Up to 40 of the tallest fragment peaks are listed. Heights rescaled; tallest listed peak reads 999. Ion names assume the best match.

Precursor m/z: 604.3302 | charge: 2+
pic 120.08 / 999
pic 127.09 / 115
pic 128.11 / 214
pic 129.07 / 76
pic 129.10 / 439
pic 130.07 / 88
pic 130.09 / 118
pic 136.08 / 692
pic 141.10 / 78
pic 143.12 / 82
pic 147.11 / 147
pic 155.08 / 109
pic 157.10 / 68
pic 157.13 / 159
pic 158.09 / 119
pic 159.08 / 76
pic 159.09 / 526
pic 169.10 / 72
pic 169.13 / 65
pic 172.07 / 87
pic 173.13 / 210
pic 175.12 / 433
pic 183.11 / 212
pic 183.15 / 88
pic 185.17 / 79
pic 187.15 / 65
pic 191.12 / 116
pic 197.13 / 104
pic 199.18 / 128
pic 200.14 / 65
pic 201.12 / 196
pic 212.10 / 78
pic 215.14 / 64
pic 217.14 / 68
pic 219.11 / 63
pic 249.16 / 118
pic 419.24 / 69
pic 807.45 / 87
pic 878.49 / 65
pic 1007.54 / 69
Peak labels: immonium F = 120.08; y1-NH3 = 158.09; a2 = 173.13; y1 = 175.12; b2-H2O = 183.11; b2 = 201.12; y3 = 419.24; y6 = 807.45; y7 = 878.49; y8 = 1007.54
Possible peptides:
1) VTEAFQIMLR, 99%
PTMs: none | Formula: C54H90N14O15S | Intensity explained: 37% | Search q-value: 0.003

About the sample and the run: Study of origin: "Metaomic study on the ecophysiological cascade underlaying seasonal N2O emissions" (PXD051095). Experimental condition: organism: wastewater treatment plant microbial community; extract: total protein, tryptic peptides. The digestion used trypsin. Instrument: Q Exactive Plus (fragmentation by HCD).